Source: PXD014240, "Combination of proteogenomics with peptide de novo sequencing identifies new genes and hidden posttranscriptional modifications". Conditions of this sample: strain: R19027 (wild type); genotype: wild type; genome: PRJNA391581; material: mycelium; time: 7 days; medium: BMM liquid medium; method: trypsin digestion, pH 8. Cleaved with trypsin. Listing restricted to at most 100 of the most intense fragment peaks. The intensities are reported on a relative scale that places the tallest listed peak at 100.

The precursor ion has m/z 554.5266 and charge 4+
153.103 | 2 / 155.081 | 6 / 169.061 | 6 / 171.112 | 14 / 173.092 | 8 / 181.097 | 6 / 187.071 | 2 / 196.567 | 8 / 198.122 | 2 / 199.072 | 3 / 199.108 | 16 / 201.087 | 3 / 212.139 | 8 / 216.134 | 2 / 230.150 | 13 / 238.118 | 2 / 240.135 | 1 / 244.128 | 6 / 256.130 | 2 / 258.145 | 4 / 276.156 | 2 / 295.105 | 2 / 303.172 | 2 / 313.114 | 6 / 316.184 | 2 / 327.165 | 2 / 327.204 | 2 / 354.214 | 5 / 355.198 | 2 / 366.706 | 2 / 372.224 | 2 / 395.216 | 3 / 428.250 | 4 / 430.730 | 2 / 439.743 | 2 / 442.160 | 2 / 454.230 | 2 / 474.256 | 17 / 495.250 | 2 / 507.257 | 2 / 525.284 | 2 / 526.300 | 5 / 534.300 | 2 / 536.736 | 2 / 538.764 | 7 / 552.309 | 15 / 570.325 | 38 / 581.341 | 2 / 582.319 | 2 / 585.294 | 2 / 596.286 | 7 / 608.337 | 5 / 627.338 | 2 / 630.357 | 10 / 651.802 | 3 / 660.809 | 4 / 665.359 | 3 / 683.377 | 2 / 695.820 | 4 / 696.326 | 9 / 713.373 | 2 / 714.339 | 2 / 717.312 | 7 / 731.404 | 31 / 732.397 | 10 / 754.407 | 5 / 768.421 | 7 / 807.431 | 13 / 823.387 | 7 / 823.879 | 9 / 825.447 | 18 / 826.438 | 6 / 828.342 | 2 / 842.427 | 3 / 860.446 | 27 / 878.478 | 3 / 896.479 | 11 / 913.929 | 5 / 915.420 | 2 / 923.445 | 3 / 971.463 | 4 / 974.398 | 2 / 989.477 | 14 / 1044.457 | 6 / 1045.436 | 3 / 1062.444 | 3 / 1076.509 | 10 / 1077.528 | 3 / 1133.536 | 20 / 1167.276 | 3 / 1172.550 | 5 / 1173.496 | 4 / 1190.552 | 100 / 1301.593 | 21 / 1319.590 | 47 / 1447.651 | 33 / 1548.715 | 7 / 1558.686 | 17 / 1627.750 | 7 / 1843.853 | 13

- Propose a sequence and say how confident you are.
  AATKPTPTGAEGGSEETRPTEK [firm]

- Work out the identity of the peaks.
  m/z 276.156: y2
m/z 474.256: y4
m/z 630.357: y5
m/z 731.404: y6
m/z 860.446: y7
m/z 430.730: y7++
m/z 989.477: y8
m/z 495.250: y8++
m/z 1076.509: y9
m/z 538.764: y9++
m/z 1133.536: y10
m/z 1190.552: y11
m/z 1319.590: y12
m/z 695.820: y13++
m/z 1447.651: y14
m/z 1548.715: y15
m/z 823.387: y16++
m/z 1843.853: y18
m/z 244.128: b3
m/z 372.224: b4
m/z 570.325: b6
m/z 768.421: b8
m/z 825.447: b9
m/z 896.479: b10
m/z 258.145: y2-H2O
m/z 842.427: y7-H2O
m/z 971.463: y8-H2O
m/z 1172.550: y11-H2O
m/z 1301.593: y12-H2O
m/z 651.802: y12-NH3++
m/z 1627.750: y16-H2O
m/z 913.929: y18-NH3++
m/z 354.214: b4-H2O
m/z 355.198: b4-NH3
m/z 552.309: b6-H2O
m/z 807.431: b9-H2O
m/z 878.478: b10-H2O
m/z 439.743: b10-H2O++
m/z 216.134: a3
m/z 155.081: internal AT-H2O
m/z 169.061: internal EG-H2O
m/z 171.112: internal PT-CO
m/z 173.092: internal AT
m/z 181.097: internal PT-H2O
m/z 187.071: internal EG
m/z 199.108: internal PT
m/z 201.087: internal AE
m/z 212.139: internal TK-H2O
m/z 230.150: internal TK
m/z 238.118: internal PTG-H2O
m/z 256.130: internal PTG
m/z 327.165: internal PTGA
m/z 327.204: internal TKP
m/z 428.250: internal TKPT
m/z 454.230: internal PTPTG